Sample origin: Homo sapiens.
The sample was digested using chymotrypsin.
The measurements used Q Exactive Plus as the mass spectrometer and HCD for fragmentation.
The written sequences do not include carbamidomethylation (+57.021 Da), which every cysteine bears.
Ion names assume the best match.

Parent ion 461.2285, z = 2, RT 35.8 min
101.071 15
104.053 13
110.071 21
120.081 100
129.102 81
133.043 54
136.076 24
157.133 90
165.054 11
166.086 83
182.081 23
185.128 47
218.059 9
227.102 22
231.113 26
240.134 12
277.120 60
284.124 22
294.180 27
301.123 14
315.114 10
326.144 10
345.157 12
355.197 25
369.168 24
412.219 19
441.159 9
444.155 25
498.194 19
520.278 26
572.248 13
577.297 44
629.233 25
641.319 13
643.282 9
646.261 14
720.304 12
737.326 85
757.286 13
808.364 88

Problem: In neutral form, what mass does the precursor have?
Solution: It comes to 920.442 Da, via (m/z − 1.00728) × 2.

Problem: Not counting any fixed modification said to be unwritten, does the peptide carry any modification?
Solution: No modification to report.

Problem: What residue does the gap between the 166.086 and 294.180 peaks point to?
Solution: The gap equals 128.094 and corresponds to lysine (K), which has a residue mass of 128.095.

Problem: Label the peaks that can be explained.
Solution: F immonium 120.081; C(cam) immonium 133.043; a2+ 157.133; y1+ 166.086; b2+ 185.128; internal-CG 218.059; internal-PE 227.102; internal-GPE 284.124; y2+ 294.180; internal-CGP 315.114; b3+ 345.157; internal-PEK 355.197; y6++ 369.168; internal-GPEK 412.219; internal-CGPE 444.155; y4+ 520.278; y5+ 577.297; y6-NH3+ 720.304; y6+ 737.326; y7+ 808.364

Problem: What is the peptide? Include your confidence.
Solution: IACGPEKF (prob. 99%)

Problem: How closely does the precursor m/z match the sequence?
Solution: Calculated m/z 461.2286 implies an error of -0.2 ppm.

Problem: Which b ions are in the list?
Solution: b2 and b3.